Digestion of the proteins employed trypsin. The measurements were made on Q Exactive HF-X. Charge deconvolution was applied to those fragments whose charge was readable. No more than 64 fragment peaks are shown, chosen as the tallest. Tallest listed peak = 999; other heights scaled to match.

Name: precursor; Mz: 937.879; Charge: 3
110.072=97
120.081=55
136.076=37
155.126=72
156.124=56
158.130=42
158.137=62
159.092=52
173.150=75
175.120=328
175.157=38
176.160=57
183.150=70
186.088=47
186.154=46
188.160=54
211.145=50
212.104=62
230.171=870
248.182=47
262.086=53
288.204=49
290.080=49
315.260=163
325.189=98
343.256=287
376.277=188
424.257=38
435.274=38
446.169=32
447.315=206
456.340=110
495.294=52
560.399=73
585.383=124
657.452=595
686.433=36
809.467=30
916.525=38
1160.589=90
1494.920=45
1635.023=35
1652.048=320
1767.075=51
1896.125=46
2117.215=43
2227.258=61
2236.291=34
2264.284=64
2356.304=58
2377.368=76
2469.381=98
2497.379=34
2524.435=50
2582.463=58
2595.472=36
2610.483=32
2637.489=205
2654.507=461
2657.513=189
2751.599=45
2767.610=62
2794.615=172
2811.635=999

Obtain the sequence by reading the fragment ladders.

The precursor ion (m/z 937.879, charge 3+) has a neutral mass of 2810.615 Da.

The y ions, taken from the C-terminus, build up from water plus a proton (19.018):
y1 175.120: +156.102 = R
y2 288.204: +113.084 = L/I
y3 435.274: +147.070 = F
y? 809.467: +374.193 = residues left unassigned
y? 1652.048: +842.581 = residues left unassigned
y? 1767.075: +115.027 = D
y? 1896.125: +129.050 = E
y? 2227.258: +331.133 = residues left unassigned
y? 2356.304: +129.046 = E
y? 2469.381: +113.077 = L/I
What remains between the final y ion and the whole peptide (MH+)? 342.24 = L/I with the terminal +229.16

b ladder as read from the N-terminus, with a proton (1.007) as the base:
b1 343.256: +342.249 = L/I with the terminal +229.16
b2 456.340: +113.084 = L/I
b3 585.383: +129.043 = E
b4 686.433: +101.050 = T
b6 916.525: +230.092 = a gap (could be E + T, or M + V, in either order)
b8 1160.589: +244.064 = a gap (could be D + E, in either order)
b? 2117.215: +956.626 = residues left unassigned
b? 2264.284: +147.069 = F
b? 2377.368: +113.084 = L/I
b? 2524.435: +147.067 = F
Taking water and the last b ion from MH+ leaves 269.18 = a gap (could be L/I + R, in either order)

From b 2117.215, y 809.467 and the neutral mass: 114.05 = N

From these steps alone: (+229.16)-LLET(230.092 Da)ED(842.581 Da)NFLFLR. Mass does not tell L from I, so L stands for either.

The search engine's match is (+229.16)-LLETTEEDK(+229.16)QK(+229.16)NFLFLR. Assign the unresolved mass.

230.092 Da is TE, whose residues add up to 230.090.
842.581 Da is K(+229.16)QK(+229.16), whose residues add up to 842.574.
Peptide mass: 2810.615 Da (calculated).

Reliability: 99%
Interpreted peaks:
2811.64,parent
230.17,tag ion
175.12,y1
1652.05,y9
343.26,b1
315.26,a1
585.38,b3
456.34,b2
2469.38,y16
1160.59,b8
2377.37,b14
2264.28,b13
2227.26,y14
2356.30,y15
120.08,imm. F
1767.08,y10
2524.44,b15
288.20,y2
1896.13,y11
2117.22,b12
916.53,b6
435.27,y3
686.43,b4
1635.02,y9-NH3
2236.29,a13
809.47,y6